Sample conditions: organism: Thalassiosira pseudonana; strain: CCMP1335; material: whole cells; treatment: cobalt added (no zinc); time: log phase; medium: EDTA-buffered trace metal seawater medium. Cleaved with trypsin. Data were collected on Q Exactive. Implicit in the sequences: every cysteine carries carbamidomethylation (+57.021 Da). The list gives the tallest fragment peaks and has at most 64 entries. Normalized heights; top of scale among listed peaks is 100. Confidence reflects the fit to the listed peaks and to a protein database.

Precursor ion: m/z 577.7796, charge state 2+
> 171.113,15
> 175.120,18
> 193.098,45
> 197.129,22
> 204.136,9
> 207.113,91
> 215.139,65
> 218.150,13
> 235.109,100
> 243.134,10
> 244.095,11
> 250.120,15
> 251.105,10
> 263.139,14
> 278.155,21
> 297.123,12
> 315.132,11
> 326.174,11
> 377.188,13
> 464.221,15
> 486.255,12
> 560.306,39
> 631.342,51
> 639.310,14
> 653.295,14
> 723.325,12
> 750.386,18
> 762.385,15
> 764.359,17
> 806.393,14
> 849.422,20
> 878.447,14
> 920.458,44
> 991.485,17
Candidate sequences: {"YAASMAGLQDK": 0.99}
Modified residues: none | Calculated monoisotopic mass: 1153.5438 Da | Precursor error: +0.8 ppm | Backbone bonds with an ion: 6 of 10 | Protein: Mitofilin (THAPSDRAFT_11175, B8LD99) | Measured neutral mass: 1153.545 Da | Residues the ladder does not order: G7-K11
Interpreted peaks:
m/z 171.113: GL internal
m/z 207.113: a_2
m/z 235.109: b_2
m/z 244.095: QD internal
m/z 486.255: y_4-NH3
m/z 560.306: y_5
m/z 631.342: y_6
m/z 762.385: y_7
m/z 849.422: y_8
m/z 920.458: y_9
m/z 991.485: y_10